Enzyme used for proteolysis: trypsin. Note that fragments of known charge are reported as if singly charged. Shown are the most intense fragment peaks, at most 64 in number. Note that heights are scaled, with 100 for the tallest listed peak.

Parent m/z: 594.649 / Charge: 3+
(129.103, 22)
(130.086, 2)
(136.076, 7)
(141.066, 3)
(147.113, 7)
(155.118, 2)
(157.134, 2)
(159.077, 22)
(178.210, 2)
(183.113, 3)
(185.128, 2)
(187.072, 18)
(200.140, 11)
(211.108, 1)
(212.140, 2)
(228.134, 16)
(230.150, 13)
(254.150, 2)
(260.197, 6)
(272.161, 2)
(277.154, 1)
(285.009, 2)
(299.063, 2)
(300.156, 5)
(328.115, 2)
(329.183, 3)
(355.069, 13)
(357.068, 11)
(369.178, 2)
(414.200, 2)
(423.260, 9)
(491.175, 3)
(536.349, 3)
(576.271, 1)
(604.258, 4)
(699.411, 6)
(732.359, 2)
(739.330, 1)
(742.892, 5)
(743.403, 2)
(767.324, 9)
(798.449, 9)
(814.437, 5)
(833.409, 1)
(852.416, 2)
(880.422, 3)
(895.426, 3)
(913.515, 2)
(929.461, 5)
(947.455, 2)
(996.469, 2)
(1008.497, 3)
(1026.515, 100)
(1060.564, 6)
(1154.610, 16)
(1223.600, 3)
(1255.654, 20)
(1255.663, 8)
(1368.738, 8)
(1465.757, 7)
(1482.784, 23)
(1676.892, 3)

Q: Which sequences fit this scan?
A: DALNITKPDDYLYLK
Confidence: 99%

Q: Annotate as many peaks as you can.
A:
1026.515: y8
1482.784: y12
159.077: a2
129.103: y1-H2O
1255.654: y10
187.072: b2
228.134: int. LN
1154.610: y9
230.150: int. TK
200.140: int. LN-CO
423.260: y3
798.449: y13++
767.324: int. PDDYLY
1368.738: y11
147.113: y1
1465.757: y12-NH3
136.076: imm(Y)
260.197: y2
699.411: y5
814.437: y6
929.461: y7
300.156: b3
604.258: int. PDDYL
491.175: int. PDDY
536.349: y4
329.183: int. NIT
1008.497: y8-H2O
414.200: b4
130.086: y1-NH3
212.140: int. TK-H2O
157.134: int. AL-CO
328.115: int. PDD
185.128: int. AL
272.161: a3
277.154: int. YL

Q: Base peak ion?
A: The signal at m/z 1026.515 is annotated y8: the last 8 residues (PDDYLYLK), charge 1+.